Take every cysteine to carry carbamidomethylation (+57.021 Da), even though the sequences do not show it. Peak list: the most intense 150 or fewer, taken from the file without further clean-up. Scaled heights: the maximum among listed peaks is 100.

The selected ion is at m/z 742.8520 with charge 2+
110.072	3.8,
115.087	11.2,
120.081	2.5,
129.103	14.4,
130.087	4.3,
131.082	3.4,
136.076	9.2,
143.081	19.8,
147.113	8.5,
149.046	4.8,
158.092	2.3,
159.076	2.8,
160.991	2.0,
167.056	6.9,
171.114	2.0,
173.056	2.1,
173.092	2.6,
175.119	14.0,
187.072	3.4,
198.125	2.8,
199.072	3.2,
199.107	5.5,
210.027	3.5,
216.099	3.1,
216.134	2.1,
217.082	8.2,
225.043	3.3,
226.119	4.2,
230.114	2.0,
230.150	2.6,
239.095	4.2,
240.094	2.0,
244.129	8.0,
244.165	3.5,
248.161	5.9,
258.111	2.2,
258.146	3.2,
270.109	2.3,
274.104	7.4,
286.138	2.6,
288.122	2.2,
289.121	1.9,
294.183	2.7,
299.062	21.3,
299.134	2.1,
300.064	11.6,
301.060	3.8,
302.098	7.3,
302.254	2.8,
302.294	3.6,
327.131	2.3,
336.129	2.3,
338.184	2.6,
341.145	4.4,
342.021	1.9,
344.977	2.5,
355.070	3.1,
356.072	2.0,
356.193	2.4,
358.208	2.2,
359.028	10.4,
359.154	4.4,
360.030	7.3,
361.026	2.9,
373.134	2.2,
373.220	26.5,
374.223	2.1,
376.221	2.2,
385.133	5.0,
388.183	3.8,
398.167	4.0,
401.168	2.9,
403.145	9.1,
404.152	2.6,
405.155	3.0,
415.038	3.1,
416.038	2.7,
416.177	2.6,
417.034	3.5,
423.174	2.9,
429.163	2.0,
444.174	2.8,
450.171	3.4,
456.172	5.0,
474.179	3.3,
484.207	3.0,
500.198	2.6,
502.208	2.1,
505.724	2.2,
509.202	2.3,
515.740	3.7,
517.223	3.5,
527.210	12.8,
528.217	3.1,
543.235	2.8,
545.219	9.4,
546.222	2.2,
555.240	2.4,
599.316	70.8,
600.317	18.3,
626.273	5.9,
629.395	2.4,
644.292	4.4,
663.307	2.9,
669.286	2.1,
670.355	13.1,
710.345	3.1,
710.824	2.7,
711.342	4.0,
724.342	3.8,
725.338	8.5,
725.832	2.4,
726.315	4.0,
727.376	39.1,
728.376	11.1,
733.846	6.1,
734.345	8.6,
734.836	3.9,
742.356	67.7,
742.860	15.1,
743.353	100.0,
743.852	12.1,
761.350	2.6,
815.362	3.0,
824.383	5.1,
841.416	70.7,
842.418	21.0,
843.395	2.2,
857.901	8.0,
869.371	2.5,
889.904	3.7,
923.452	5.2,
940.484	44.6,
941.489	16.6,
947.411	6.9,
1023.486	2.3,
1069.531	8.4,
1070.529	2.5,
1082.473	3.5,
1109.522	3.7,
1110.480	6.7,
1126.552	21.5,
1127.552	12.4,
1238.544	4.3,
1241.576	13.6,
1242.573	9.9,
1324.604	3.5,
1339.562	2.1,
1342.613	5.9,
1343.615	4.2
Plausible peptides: {"AATDGEVNGAPEPTR": "99%"}
Molecular formula: C60H97N19O25; Monoisotopic mass: 1483.6903 Da; Precursor mass error: -0.6 ppm; Share of listed intensity explained: 55%; Protein match: UDP-sulfoquinovose synthase, plastid (Esi_0076_0039, D8LSQ1); Precursor neutral mass: 1483.689 Da
Matched peaks:
m/z 115.087: a(2)
m/z 143.081: b(2)
m/z 158.092: y(1)-NH3
m/z 159.076: internal-GE-CO
m/z 171.114: internal-PT-CO
m/z 173.056: internal-DG
m/z 173.092: internal-AT
m/z 175.119: y(1)
m/z 187.072: internal-GE
m/z 199.072: internal-TD-H2O
m/z 199.107: internal-PT
m/z 216.134: a(3)
m/z 217.082: internal-TD
m/z 226.119: b(3)-H2O
m/z 244.129: b(3)
m/z 274.104: internal-TDG
m/z 286.138: internal-GEV
m/z 302.098: internal-DGE
m/z 341.145: b(4)-H2O
m/z 356.193: y(3)-NH3
m/z 359.154: b(4)
m/z 373.220: y(3)
m/z 374.223: y(3) M+1
m/z 388.183: a(5)
m/z 398.167: b(5)-H2O
m/z 401.168: internal-DGEV
m/z 403.145: internal-TDGE
m/z 404.152: internal-TDGE M+1
m/z 416.177: b(5)
m/z 517.223: a(6)
m/z 527.210: b(6)-H2O
m/z 528.217: b(6)-H2O M+1
m/z 545.219: b(6)
m/z 546.222: b(6) M+1
m/z 599.316: y(5)
m/z 600.317: y(5) M+1
m/z 626.273: b(7)-H2O
m/z 644.292: b(7)
m/z 663.307: y(13)-NH3 2+
m/z 670.355: y(6)
m/z 710.345: y(7)-NH3
m/z 727.376: y(7)
m/z 728.376: y(7) M+1
m/z 733.846: precursor-H2O 2+
m/z 734.345: precursor-NH3 2+
m/z 815.362: b(9)
m/z 824.383: y(8)-NH3
m/z 841.416: y(8)
m/z 842.418: y(8) M+1
m/z 869.371: b(10)-NH3
m/z 923.452: y(9)-NH3
m/z 940.484: y(9)
m/z 941.489: y(9) M+1
m/z 1069.531: y(10)
m/z 1070.529: y(10) M+1
m/z 1109.522: y(11)-NH3
m/z 1126.552: y(11)
m/z 1127.552: y(11) M+1
m/z 1241.576: y(12)
m/z 1242.573: y(12) M+1
m/z 1324.604: y(13)-H2O
m/z 1342.613: y(13)
m/z 1343.615: y(13) M+1

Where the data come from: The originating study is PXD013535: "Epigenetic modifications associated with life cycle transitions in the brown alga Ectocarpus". Sample from Ectocarpus siliculosus. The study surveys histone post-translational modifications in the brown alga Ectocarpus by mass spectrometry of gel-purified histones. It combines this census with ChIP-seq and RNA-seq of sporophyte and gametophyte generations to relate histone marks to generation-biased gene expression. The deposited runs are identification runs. Recorded for this sample: strain: Ec32; material: histones from isolated nuclei; extract: acid-extracted histones, SDS-PAGE gel band, protease digest. Protein cleavage by trypsin. Instrument: Q Exactive HF-X; fragmentation: HCD.